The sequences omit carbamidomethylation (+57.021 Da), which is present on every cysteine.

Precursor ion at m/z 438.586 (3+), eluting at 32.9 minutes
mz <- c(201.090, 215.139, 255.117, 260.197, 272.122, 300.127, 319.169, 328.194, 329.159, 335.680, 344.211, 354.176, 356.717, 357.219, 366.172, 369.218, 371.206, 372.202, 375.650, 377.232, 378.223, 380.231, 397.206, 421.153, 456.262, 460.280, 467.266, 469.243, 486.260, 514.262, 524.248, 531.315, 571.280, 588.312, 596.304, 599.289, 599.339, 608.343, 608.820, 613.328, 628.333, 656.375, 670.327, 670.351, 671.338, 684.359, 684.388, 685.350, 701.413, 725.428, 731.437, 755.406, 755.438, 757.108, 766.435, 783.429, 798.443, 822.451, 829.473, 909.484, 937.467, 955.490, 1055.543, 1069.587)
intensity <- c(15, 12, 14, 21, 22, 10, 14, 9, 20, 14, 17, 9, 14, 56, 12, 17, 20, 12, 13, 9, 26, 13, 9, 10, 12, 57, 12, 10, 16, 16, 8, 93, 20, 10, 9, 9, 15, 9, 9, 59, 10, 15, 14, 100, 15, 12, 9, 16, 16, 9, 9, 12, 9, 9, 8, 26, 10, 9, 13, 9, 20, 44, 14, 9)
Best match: VDRLEGLAAEIK
Estimated confidence: near certain
Molecular formula: C57H100N16O19 | Share of listed intensity explained: 42% | Species: Caulobacter vibrioides
Peak annotations: 260.197: y2 | 272.122: internal AAE | 335.680: b6++ | 354.176: b3-NH3 | 371.206: b3 | 460.280: y4 | 467.266: b4-NH3 | 514.262: internal DRLE | 531.315: y5 | 596.304: b5-NH3 | 613.328: b5 | 670.351: b6 | 684.388: y7-NH3 | 701.413: y7 | 755.438: a7 | 783.429: b7

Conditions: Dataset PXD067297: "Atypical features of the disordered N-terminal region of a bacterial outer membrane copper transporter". In terms of species, the sample is from Caulobacter vibrioides NA1000. Conditions of this sample: strain: NA1000; medium: PYE. The proteins had been digested by trypsin. Spectrometer: timsTOF Pro.